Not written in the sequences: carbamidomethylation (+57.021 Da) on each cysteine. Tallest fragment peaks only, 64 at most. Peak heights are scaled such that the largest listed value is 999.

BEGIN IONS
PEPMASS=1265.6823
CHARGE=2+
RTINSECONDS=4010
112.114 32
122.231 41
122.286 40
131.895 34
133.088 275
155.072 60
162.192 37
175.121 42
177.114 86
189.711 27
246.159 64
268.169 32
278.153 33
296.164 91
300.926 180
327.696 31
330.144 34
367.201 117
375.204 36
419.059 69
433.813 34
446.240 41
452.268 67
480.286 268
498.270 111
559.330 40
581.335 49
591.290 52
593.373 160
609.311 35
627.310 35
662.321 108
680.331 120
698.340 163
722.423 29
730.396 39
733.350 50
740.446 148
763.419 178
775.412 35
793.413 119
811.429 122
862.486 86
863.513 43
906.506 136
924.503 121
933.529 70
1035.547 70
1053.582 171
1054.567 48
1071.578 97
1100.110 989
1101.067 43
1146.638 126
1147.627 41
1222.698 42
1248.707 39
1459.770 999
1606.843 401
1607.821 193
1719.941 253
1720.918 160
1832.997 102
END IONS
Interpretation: ETTPPTAILFPTDNVAVGFLAEAR
Certainty: very strong
Modifications: none
Calculated monoisotopic mass: 2529.3115 Da
Error: +15.2 ppm
Intensity explained: 69%
Cleavages seen: 15 of 23
From protein: LacI family transcriptional regulator (CKN69_08425, A0A2R7ZZ51)
Residues: 231-254
Protein's organism: Carnobacterium divergens
Fragment ions: 175.121 = y1; 246.159 = y2; 278.153 = internal TPP-H2O; 296.164 = internal TPP; 367.201 = internal PPTA; 375.204 = y3; 446.240 = y4; 480.286 = internal PPTAI; 559.330 = y5; 593.373 = internal PPTAIL; 627.310 = b6; 680.331 = b7-H2O; 698.340 = b7; 730.396 = y14(2+); 763.419 = y7; 793.413 = b8-H2O; 811.429 = b8; 862.486 = y8; 906.506 = b9-H2O; 924.503 = b9; 933.529 = y9; 1053.582 = b10-H2O; 1071.578 = b10; 1100.110 = y21(2+); 1146.638 = y11; 1459.770 = y14; 1606.843 = y15; 1719.941 = y16; 1832.997 = y17

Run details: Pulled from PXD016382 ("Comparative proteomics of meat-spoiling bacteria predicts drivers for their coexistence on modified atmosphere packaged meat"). Sample conditions: material: bacterial cells; medium: meat simulation medium; time: exponential growth phase. Cleavage enzyme: trypsin. The instrument was Q Exactive HF-X, and the fragmentation method was HCD.